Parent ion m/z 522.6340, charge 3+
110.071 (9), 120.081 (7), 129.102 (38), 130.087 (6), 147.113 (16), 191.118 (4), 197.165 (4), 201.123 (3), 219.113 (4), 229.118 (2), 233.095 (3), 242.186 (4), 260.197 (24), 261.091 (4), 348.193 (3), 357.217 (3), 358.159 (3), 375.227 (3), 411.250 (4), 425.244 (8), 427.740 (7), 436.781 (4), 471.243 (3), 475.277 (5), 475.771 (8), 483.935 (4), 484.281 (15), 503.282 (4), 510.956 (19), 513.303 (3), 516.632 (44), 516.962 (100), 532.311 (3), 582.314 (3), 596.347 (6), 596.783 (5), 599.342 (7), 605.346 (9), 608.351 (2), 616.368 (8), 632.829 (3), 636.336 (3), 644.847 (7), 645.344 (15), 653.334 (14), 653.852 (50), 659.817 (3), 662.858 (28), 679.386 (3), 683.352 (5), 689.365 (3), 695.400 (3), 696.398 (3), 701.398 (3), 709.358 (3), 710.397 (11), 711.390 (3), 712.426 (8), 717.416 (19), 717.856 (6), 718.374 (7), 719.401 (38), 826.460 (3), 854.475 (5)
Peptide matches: {"KLDLELHTLQDLK": 0.99}
Chemical formula: C70H120N18O22
Monoisotopic mass: 1564.8825 Da
Explained intensity: 81%
Residues the ladder does not order: L4-E5
Ion assignments: 110.071 -> H immonium; 129.102 -> y1-H2O; 130.087 -> y1-NH3; 147.113 -> y1; 201.123 -> int(LD-CO); 229.118 -> int(LD); 242.186 -> b2; 260.197 -> y2; 357.217 -> b3; 358.159 -> int(DLE); 375.227 -> y3; 425.244 -> b7++; 427.740 -> y7++; 471.243 -> int(LDLE); 475.277 -> y8-H2O++; 475.771 -> b8++; 484.281 -> y8++; 503.282 -> y4; 516.632 -> precursor-H2O+++; 516.962 -> precursor-NH3+++; 532.311 -> b9++; 582.314 -> b5-NH3; 596.347 -> b10++; 599.342 -> b5; 605.346 -> y10++; 616.368 -> y5; 644.847 -> b11-H2O++; 645.344 -> b11-NH3++; 653.852 -> b11++; 662.858 -> y11++; 695.400 -> b6-NH3; 701.398 -> b12-H2O++; 710.397 -> b12++; 712.426 -> b6; 717.416 -> y6; 719.401 -> y12++; 854.475 -> y7

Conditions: Experimental condition: run type: standard. Precursors were fragmented using HCD. Sample: chemically synthesised peptides.